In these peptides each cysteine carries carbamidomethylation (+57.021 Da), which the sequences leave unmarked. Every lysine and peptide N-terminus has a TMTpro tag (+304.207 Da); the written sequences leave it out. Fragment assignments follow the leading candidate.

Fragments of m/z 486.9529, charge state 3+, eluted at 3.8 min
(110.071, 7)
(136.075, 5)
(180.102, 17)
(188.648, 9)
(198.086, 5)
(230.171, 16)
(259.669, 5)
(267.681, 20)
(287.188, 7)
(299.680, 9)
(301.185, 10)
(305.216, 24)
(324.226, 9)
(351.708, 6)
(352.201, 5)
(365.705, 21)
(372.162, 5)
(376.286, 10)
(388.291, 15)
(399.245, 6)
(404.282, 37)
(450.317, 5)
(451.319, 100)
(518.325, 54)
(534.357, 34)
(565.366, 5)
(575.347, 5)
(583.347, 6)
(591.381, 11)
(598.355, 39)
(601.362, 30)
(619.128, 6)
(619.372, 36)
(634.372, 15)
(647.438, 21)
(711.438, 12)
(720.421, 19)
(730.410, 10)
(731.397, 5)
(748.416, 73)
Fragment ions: [(451.319, "y1 +K"), (598.355, "y2 +M[Oxidation]"), (299.680, "y2(2+)"), (711.438, "y3 +L"), (404.282, "b1 +V"), (518.325, "b2 +N"), (619.372, "b3 +T"), (748.416, "b4 +E"), (534.357, "y2-CH4SO"), (267.681, "y2-CH4SO(2+)"), (647.438, "y3-CH4SO"), (601.362, "b3-H2O"), (730.410, "b4-H2O"), (376.286, "a1"), (591.381, "a3"), (720.421, "a4"), (305.216, "tag ion")]
Ranking:
1) VNTELM[Oxidation]K (99%)
Modified residues: oxidation on M6 | Formula: C51[13C]14H113N11[15N]4O19S | Monoisotopic mass: 1457.8409 Da | Residues the ladder does not order: none

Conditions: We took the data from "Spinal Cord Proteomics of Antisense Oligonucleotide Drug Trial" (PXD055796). Species: Homo sapiens. Conditions of this sample: run type: fraction series; material: spinal cord tissue; extract: high-pH reversed-phase peptide fraction; fraction: 87. Digest: trypsin. Instrument used: Orbitrap Astral. Fragmentation used: HCD.